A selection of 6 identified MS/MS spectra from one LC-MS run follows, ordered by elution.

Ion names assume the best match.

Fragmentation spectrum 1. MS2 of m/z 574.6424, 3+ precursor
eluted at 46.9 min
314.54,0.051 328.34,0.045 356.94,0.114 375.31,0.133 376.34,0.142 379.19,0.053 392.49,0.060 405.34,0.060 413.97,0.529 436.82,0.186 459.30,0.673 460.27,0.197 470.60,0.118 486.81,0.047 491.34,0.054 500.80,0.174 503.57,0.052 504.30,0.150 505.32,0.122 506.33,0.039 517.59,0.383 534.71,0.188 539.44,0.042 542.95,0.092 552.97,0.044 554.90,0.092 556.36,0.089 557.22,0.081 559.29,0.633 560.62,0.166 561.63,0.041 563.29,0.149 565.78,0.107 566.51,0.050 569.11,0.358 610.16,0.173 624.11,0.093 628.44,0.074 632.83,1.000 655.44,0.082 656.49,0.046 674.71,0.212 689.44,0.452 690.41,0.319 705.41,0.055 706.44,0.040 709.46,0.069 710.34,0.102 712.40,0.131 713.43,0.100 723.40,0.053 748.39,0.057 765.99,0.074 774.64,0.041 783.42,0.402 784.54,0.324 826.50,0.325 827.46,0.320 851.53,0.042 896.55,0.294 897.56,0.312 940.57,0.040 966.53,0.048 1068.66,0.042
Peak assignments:
375.31  y3
504.30  y4
689.44  y6
826.50  y7
413.97  y7^2
470.60  y8^2
534.71  y10^2
632.83  y12^2
459.30  b2
556.36  b3
655.44  b4
712.40  b5
783.42  b6
896.55  b7
517.59  b8^2
610.16  b10^2
674.71  b11^2
774.64  b13^2
356.94  b5^2 or y10^3
460.27  b2 13C
656.49  b4 13C
Match: (tmt)-NDPVGAIHNAESLR
Probability: 0.99

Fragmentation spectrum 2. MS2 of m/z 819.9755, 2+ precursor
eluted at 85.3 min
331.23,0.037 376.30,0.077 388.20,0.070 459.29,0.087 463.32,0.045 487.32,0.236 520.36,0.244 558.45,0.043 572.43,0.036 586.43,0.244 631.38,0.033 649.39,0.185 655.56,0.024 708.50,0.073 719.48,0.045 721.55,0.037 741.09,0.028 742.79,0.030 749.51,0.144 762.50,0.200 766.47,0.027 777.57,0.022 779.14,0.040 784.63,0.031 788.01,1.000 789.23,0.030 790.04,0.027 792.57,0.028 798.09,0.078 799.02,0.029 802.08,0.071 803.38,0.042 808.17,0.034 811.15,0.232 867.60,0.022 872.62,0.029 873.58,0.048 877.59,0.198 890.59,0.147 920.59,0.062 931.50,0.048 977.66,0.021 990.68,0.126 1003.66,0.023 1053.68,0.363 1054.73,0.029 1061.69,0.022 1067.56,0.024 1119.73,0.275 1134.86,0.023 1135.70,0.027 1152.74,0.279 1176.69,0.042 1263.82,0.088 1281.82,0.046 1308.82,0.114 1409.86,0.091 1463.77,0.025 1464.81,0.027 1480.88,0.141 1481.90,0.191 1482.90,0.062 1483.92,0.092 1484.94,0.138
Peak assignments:
376.30  y1
463.32  y2
520.36  y3
649.39  y4
762.50  y5
890.59  y6
1053.68  y7
1152.74  y8
1308.82  y10
331.23  b1
388.20  b2
487.32  b3
586.43  b4
749.51  b5
877.59  b6
990.68  b7
1119.73  b8
1176.69  b9
1263.82  b10
631.38  y4-H2O
872.62  y6-H2O
873.58  y6-NH3
1134.86  y8-H2O
1135.70  y8-NH3
459.29  a3
558.45  a4
721.55  a5
811.15  p-H2O^2
1054.73  y7 13C
Match: (tmt)-TGVVYQIEGSK(tmt)
Probability: 0.99

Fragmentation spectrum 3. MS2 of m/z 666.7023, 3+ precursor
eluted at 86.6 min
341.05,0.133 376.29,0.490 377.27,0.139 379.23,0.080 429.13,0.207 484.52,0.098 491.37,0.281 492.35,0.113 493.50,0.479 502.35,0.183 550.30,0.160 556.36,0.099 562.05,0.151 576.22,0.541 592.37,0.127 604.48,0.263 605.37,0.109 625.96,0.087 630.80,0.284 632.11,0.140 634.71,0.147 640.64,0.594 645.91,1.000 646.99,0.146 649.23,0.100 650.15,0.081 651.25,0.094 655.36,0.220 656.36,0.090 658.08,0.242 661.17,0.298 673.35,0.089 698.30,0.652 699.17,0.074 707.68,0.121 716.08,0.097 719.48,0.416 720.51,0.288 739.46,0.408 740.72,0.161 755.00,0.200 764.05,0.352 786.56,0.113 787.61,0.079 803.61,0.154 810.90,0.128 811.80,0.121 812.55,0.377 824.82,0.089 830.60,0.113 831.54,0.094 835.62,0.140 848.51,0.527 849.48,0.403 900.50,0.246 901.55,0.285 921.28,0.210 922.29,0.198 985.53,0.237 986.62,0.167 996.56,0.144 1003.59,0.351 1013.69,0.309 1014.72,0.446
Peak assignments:
376.29  y1
491.37  y2
604.48  y3
719.48  y4
848.51  y5
985.53  y6
493.50  y6^2
835.62  y12^2
673.35  b4
786.56  b5
900.50  b6
1013.69  b7
576.22  b8^2
640.64  b9^2
698.30  b10^2
377.27  y1 13C
492.35  y2 13C
605.37  y3 13C
986.62  y6 13C
Match: (tmt)-VENTLNIHEDLDK(tmt)
Probability: 0.99

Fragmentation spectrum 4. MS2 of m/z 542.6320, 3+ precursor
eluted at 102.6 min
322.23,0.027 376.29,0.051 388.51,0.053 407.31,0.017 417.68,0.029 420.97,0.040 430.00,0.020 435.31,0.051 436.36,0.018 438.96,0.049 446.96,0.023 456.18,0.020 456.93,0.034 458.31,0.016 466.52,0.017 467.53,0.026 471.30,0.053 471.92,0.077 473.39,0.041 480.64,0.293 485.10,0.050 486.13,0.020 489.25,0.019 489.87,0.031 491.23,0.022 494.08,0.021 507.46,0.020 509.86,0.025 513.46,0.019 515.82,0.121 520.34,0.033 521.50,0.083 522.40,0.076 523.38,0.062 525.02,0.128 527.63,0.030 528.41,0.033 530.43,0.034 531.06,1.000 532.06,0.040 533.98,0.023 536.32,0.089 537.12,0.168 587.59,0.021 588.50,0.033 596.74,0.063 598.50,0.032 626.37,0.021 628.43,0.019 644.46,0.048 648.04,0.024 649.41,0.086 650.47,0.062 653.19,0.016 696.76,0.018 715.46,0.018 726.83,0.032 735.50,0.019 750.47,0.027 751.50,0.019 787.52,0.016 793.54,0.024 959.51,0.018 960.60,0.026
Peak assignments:
322.23  y2
435.31  y3
536.32  y4
649.41  y5
750.47  y6
436.36  y3 13C
Match: (tmt)-VALDM(ox)TTLTIM(ox)R
Probability: 0.90

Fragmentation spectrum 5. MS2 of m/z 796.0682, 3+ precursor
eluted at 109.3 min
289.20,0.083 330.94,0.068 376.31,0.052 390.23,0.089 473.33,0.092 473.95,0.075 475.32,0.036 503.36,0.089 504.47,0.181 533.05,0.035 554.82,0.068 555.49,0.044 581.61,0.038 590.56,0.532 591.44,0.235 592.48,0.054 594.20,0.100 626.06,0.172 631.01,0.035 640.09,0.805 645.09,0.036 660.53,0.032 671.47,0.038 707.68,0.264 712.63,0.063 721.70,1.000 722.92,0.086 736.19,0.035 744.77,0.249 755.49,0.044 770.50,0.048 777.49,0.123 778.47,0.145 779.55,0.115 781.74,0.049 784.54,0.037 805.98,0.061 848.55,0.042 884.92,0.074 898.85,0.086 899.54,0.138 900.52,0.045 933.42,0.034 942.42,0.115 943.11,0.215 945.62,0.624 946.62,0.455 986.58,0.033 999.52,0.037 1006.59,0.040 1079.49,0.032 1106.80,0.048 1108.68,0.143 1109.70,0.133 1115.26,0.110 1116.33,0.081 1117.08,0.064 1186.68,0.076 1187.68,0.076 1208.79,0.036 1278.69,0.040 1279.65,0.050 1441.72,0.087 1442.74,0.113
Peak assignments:
376.31  y1
591.44  y3
777.49  y4
848.55  y5
945.62  y6
473.33  y6^2
1108.68  y7
554.82  y7^2
755.49  b5
533.05  b8^2
590.56  b9^2
1278.69  b10
640.09  b10^2
1441.72  b11
721.70  b11^2
898.85  b14^2
942.42  b15^2
631.01  b10-H2O^2
504.47  y2 or b7^2
592.48  y3 13C
946.62  y6 13C
Match: (tmt)-YFSGAHDGDVYPAWSQK(tmt)
Probability: 0.99

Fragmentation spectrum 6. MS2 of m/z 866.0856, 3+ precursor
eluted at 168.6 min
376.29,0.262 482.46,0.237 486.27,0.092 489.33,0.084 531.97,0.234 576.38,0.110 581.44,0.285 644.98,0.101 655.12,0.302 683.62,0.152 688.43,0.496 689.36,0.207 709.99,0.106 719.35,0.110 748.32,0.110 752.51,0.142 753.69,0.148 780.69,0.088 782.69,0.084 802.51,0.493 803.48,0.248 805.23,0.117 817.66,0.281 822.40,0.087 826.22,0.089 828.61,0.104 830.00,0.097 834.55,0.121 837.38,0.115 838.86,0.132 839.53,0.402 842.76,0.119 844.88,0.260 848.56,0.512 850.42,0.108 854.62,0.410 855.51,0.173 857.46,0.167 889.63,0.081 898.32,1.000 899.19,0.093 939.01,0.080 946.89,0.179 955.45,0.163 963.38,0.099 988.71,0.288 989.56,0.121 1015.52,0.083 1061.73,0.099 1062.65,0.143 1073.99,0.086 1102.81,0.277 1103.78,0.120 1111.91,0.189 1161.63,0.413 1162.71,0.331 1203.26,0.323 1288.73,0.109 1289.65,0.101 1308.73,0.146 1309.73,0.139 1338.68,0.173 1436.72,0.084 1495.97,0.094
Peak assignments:
688.43  y6
802.51  y7
988.71  y8
1288.73  y11
644.98  y11^2
817.66  y14^2
719.35  b4
1062.65  b7
1161.63  b8
1308.73  b9
655.12  b9^2
683.62  b10^2
805.23  b12^2
898.32  b13^2
1111.91  b17^2
1102.81  b17-H2O^2 or y9
689.36  y6 13C
803.48  y7 13C
989.56  y8 13C
1162.71  b8 13C
1289.65  y11 13C
1309.73  b9 13C
Match: (tmt)-LEC(cam)SPM(ox)VVFGENWNPSETVR
Probability: 0.90

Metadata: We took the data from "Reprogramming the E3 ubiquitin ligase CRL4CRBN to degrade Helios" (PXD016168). Origin (species): Homo sapiens. Recorded for this sample: run type: fraction series; strain: Jurkat; material: cells; health: T-cell acute lymphoblastic leukemia cell line; time: 4 hours; tmt channels: vehicle (DMSO) x3, ALV1 1 µM, ALV2 1 µM; fraction: 15. The digest was prepared with trypsin. Fragmentation: CID; instrument: Orbitrap Fusion Lumos. Fragment masses are of low resolution, good to about 0.5 m/z.